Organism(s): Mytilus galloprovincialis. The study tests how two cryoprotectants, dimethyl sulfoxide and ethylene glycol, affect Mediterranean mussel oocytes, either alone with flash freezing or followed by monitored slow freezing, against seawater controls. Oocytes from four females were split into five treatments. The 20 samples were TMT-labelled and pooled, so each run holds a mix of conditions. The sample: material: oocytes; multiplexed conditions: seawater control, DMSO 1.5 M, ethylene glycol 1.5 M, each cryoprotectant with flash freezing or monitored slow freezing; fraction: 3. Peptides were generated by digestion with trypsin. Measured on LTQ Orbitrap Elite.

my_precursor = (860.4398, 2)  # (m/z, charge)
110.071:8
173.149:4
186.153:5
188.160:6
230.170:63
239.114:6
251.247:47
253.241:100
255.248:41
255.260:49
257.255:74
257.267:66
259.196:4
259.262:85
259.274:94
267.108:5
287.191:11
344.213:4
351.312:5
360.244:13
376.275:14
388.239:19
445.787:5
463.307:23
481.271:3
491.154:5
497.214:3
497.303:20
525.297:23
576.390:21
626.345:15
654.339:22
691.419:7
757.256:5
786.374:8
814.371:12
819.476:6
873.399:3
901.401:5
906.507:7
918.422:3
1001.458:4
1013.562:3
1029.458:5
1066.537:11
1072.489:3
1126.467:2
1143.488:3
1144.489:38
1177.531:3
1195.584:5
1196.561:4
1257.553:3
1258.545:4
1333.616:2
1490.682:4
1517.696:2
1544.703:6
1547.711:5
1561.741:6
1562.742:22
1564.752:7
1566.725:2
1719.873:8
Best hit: [TMT6plex]-GTHEC[Carbamidomethyl]SQDISK[TMT6plex] - confident, 99%
Error: -0.7 ppm | Intensity explained: 35% | Bond coverage: 10 of 10 | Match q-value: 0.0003 | Neutral mass: 1718.865 Da
Peak identities: 110.071 -> imm H, 230.170 -> whole tag, 259.196 -> a1, 287.191 -> b1, 360.244 -> a2, 376.275 -> y1, 388.239 -> b2, 463.307 -> y2, 491.154 -> C[Carbamidomethyl]SQD internal, 497.303 -> a3, 525.297 -> b3, 576.390 -> y3, 626.345 -> a4, 654.339 -> b4, 691.419 -> y4, 786.374 -> a5, 814.371 -> b5, 819.476 -> y5, 901.401 -> b6, 906.507 -> y6, 1029.458 -> b7, 1066.537 -> y7, 1126.467 -> b8-H2O, 1144.489 -> b8, 1195.584 -> y8, 1719.873 -> p